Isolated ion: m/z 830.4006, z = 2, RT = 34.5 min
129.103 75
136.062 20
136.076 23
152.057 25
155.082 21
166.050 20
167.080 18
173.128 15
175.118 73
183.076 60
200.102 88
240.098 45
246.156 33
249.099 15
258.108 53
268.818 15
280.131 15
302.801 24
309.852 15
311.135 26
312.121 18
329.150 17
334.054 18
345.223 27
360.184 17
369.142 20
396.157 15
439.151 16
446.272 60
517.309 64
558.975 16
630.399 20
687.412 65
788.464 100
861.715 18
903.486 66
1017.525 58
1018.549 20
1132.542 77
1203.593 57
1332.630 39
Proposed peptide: AQQEADNDTGLATVAR - 99%
Calculated monoisotopic mass: 1658.7860 Da; Precursor error: +0.4 ppm; Intensity explained: 68%; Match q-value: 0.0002
Peaks accounted for:
y8	788.46
b2	200.10
y11	1132.54
y1	175.12
y9	903.49
y7	687.41
y5	517.31
b2-NH3	183.08
y4	446.27
y10	1017.53
y12	1203.59
internal QE	258.11
internal QE-H2O	240.10
y13	1332.63
y2	246.16
y3	345.22
b3-NH3	311.14
y6	630.40

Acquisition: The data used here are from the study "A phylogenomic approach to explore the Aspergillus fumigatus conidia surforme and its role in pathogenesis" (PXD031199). Recorded for this sample: material: conidial surface peptides (trypsin shaving); medium: potato dextrose agar. The enzyme used for digestion was trypsin. Instrument for these spectra: Q Exactive HF.